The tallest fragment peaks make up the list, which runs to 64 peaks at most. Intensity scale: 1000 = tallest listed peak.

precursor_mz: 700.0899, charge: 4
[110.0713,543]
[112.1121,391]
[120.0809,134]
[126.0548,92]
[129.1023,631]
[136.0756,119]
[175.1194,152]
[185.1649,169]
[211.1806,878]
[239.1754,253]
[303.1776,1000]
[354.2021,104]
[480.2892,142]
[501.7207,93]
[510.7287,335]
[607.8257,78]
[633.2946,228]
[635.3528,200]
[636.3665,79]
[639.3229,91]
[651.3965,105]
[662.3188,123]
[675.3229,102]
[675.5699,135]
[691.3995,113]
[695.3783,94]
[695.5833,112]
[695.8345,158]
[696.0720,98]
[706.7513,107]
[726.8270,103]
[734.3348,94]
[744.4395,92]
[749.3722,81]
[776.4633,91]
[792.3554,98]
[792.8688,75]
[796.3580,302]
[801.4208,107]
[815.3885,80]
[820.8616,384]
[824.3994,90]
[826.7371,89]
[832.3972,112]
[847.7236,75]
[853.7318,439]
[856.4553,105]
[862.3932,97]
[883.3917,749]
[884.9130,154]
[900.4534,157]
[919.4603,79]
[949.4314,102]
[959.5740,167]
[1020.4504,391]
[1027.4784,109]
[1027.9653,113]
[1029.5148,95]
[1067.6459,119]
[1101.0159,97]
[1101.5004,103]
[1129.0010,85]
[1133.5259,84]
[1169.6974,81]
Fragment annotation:
175.1194 y1
303.1776 y2
633.2946 y5
796.3580 y6
883.3917 y7
1020.4504 y8
510.7287 y8^2+
1133.5259 y9
726.8270 y12^2+
792.3554 y13^2+
820.8616 y14^2+
884.9130 y15^2+
949.4314 y16^2+
1027.4784 y18^2+
1101.0159 y19^2+
734.3348 y19^3+
815.3885 y21^3+
853.7318 y22^3+
239.1754 b2
354.2021 b3
801.4208 b7
1029.5148 b9
607.8257 b11^2+
832.3972 b22^3+
501.7207 y8-18^2+
824.3994 b15-17^2+
211.1806 a2
695.5833 precursor-18^4+
695.8345 precursor-17^4+
110.0713 imm(H)
120.0809 imm(F)
136.0756 imm(Y)
Proposed peptide: [+26.0157]-VLDDKFGVEKGMMSTIHSYTNDQR
Assignment confidence: 0.75

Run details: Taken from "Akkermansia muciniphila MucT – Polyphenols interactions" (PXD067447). Derived from Akkermansia muciniphila ATCC BAA-835. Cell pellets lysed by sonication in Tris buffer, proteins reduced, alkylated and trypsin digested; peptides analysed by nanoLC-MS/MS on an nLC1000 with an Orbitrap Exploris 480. Sample conditions: strain: MucT (ATCC BAA-835); material: cells; medium: basal medium; treatment: vehicle control; time: 21 h. Cleaved with trypsin. MS instrument: Orbitrap Exploris 480 | fragmentation: HCD.